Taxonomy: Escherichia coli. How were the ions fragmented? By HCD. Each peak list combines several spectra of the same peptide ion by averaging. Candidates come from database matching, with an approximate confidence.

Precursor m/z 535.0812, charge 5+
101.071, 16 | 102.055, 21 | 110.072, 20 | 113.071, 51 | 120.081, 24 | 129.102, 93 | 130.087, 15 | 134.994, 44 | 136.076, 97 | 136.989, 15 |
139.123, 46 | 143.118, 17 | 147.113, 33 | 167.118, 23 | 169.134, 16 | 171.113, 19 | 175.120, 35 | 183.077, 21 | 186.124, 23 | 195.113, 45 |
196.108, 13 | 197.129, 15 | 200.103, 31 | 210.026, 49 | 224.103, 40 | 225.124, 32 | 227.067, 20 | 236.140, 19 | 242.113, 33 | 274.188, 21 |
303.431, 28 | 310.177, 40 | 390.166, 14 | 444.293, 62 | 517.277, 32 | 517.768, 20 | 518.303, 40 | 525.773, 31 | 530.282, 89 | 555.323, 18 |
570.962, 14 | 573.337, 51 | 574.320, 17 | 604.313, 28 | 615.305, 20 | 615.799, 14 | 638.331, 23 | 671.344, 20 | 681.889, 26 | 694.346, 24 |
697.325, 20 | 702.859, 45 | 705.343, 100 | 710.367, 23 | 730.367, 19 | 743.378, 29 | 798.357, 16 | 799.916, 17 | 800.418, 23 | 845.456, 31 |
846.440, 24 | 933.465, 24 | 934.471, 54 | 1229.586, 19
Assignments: immonium Q 101.071, immonium E 102.055, immonium H 110.072, y1+ 175.120, b2+ 186.124, y11++ 615.305, y11++ isotope 615.799, y6+ 730.367, y14++ 743.378, y15++ 799.916, y15++ isotope 800.418, y11+ 1229.586
Top candidate: KGM(+15.99)SRAQVAQIAGKPSSEVSM(+15.99)IHAR - 90%
Mods: oxidation on M3 and oxidation on M21 | Backbone bonds with an ion: 6 of 24 | Order not shown by the fragments: K1-G2, M3-Q10, A12-K14, P15-V19, S20-A24